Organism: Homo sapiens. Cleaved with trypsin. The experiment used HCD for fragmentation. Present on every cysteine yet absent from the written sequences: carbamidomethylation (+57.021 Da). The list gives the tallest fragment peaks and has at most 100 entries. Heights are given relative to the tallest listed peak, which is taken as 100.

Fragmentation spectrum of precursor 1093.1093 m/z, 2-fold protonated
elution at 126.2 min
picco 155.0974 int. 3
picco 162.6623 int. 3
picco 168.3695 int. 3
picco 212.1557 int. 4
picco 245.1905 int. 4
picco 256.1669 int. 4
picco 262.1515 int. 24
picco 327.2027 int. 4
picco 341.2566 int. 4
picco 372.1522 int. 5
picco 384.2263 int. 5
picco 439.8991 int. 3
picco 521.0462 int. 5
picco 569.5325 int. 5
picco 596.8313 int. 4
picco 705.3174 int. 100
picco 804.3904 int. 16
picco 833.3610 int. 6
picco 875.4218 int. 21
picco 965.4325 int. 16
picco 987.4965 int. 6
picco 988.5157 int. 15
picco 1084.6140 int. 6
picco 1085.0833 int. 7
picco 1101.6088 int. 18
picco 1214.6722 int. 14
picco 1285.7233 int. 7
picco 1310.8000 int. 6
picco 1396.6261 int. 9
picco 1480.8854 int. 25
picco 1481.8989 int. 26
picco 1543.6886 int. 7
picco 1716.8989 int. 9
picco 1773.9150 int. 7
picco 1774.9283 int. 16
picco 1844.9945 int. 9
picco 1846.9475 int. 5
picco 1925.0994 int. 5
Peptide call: IKVAGPNGYAILLAVPGSSDSR (prob. 99%)
Modifications: none
Formula: C97H161N27O30
Calculated monoisotopic mass: 2184.1903 Da
Intensity explained: 68%
Backbone bonds with an ion: 11 of 21
Organism: Homo sapiens
Measured neutral mass: 2184.204 Da
Peak identities: {"y2+": 262.1515, "b3+": 341.2566, "y7+": 705.3174, "y8+": 804.3904, "y9+": 875.4218, "y10+": 988.5157, "b11+": 1084.6140, "y11+": 1101.6088, "y12+": 1214.6722, "y13+": 1285.7233, "b13+": 1310.8000, "b15+": 1480.8854, "b15+ isotope": 1481.8989, "y17+": 1716.8989, "y18+": 1773.9150}